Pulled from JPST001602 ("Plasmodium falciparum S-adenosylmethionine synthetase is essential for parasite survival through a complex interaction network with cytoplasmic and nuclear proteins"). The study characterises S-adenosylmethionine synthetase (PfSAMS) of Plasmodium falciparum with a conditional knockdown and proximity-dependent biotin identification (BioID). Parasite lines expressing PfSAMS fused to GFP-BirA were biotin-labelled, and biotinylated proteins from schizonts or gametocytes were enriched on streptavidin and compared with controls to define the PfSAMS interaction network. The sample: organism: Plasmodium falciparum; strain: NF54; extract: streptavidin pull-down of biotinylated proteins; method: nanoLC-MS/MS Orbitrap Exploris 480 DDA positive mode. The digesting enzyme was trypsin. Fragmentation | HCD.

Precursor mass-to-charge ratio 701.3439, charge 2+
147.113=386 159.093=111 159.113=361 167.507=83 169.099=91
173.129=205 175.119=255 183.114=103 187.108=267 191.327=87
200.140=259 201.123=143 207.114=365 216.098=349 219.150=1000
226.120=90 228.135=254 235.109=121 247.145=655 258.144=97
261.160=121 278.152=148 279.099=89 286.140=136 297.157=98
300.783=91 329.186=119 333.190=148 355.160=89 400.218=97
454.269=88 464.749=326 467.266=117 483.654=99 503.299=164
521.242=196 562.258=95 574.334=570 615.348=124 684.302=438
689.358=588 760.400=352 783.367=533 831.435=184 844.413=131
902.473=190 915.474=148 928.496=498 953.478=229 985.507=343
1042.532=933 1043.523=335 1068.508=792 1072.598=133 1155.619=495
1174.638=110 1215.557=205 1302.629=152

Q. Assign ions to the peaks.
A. 147.113 (y1), 278.152 (y2), 521.242 (y4), 684.302 (y5), 783.367 (y6), 953.478 (y8), 1068.508 (y9), 1215.557 (y10), 1302.629 (y11), 187.108 (b2), 169.099 (b2-H2O), 159.113 (a2), 286.140 (int N(+0.98)GI)

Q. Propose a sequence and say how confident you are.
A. VSFN(+0.98)GIVYNEMK, 99%

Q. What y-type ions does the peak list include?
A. y1, y2, y4, y5, y6, y8, y9, y10 and y11.

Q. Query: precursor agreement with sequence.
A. Since the calculated m/z is 701.3396, the error works out to +6.2 ppm.

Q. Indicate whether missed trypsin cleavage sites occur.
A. No missed sites.